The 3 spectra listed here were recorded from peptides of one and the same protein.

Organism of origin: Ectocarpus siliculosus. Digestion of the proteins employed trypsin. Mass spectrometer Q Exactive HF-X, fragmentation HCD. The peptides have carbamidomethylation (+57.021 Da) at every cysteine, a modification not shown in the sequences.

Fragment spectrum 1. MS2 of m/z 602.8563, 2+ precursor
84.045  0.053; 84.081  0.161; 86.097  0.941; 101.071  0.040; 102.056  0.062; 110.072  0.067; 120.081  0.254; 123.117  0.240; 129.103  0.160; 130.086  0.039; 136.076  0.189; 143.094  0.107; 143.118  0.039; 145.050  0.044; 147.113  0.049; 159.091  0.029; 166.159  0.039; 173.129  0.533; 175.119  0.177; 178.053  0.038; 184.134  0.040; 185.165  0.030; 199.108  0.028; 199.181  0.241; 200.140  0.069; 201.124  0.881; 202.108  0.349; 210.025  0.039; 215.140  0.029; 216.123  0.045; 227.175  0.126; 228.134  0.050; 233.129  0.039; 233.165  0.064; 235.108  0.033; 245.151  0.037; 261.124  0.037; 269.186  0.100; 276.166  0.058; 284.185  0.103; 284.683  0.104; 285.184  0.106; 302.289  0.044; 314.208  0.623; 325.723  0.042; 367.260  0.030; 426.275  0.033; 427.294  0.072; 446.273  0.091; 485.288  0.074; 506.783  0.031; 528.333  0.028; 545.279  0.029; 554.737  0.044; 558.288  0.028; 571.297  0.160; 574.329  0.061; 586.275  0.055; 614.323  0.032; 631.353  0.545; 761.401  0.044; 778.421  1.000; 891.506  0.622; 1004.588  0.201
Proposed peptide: SLIIFGQGLTR, probability 99%
Assigned peaks: 175.119 [y1] | 276.166 [y2] | 446.273 [y4] | 574.329 [y5] | 631.353 [y6] | 778.421 [y7] | 891.506 [y8] | 1004.588 [y9] | 201.124 [b2] | 314.208 [b3] | 427.294 [b4] | 614.323 [y6-NH3] | 761.401 [y7-NH3] | 173.129 [a2] | 199.181 [int LI-CO] | 215.140 [int LT] | 227.175 [int LI] | 84.045 [imm. Q-NH3] | 86.097 [imm. L/I] | 101.071 [imm. Q] | 120.081 [imm. F]

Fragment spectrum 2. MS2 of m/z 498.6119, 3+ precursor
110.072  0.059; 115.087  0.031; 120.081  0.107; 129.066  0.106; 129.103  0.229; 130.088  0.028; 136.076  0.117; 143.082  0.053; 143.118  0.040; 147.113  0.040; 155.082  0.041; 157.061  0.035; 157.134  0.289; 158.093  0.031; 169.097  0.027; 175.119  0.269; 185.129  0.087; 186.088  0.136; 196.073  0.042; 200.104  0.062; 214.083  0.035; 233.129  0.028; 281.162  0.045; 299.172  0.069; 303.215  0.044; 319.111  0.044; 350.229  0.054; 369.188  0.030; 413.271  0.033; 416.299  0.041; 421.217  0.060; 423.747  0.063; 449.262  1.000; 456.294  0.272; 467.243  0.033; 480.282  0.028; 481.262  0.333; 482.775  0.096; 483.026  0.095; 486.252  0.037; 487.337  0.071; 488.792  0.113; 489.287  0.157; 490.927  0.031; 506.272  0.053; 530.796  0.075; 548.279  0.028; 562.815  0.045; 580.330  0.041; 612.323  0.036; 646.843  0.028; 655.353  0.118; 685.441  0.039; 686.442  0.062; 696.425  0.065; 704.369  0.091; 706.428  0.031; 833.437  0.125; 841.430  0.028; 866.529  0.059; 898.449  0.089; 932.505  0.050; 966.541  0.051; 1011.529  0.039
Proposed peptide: ALGQIIGHGVANSTR, probability 99%
Assigned peaks: 175.119 [y1] | 548.279 [y5] | 704.369 [y7] | 841.430 [y8] | 421.217 [y8++] | 898.449 [y9] | 1011.529 [y10] | 506.272 [y10++] | 562.815 [y11++] | 655.353 [y13++] | 185.129 [b2] | 158.093 [y1-NH3] | 646.843 [y13-NH3++] | 157.134 [a2] | 299.172 [int LGQ] | 110.072 [imm. H]

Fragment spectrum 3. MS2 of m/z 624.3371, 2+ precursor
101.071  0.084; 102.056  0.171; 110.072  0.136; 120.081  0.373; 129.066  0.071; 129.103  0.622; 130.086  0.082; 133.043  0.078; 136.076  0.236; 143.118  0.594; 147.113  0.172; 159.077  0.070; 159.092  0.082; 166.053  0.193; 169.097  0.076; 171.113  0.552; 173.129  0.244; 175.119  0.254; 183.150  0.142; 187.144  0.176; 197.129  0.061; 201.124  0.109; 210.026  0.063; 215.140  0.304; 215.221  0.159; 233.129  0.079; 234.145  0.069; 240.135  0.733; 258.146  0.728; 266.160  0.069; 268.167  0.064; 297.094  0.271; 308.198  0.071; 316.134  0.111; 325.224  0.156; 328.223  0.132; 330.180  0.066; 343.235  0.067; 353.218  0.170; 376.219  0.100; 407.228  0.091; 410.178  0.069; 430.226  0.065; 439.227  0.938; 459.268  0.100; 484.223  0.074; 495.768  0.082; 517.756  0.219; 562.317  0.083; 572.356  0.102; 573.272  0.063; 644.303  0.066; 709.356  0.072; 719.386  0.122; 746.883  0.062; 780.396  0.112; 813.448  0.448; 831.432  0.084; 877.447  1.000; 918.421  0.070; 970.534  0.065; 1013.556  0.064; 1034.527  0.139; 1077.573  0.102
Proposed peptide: GISLPAM(ox)SVAASK, probability 99%
Assigned peaks: 147.113 [y1] | 234.145 [y2] | 376.219 [y4] | 562.317 [y6] | 709.356 [y7] | 780.396 [y8] | 877.447 [y9] | 439.227 [y9++] | 495.768 [y10++] | 1077.573 [y11] | 171.113 [b2] | 258.146 [b3] | 129.103 [y1-H2O] | 130.086 [y1-NH3] | 813.448 [y9-CH4SO] | 407.228 [y9-CH4SO++] | 430.226 [y9-H2O++] | 240.135 [b3-H2O] | 353.218 [b4-H2O] | 143.118 [a2] | 159.077 [int AS] | 169.097 [int PA] | 173.129 [int IS-CO] | 201.124 [int IS] | 316.134 [int PAM(ox)] | 573.272 [int PAM(ox)SVA]

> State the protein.
Acyl-coenzyme A dehydrogenase (Esi_0182_0007, D8LGX1).

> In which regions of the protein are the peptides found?
GISLPAMSVAASK (344-356), SLIIFGQGLTR (474-484), ALGQIIGHGVANSTR (508-522).

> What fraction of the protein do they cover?
Coverage: 39 of 776 residues, 5%.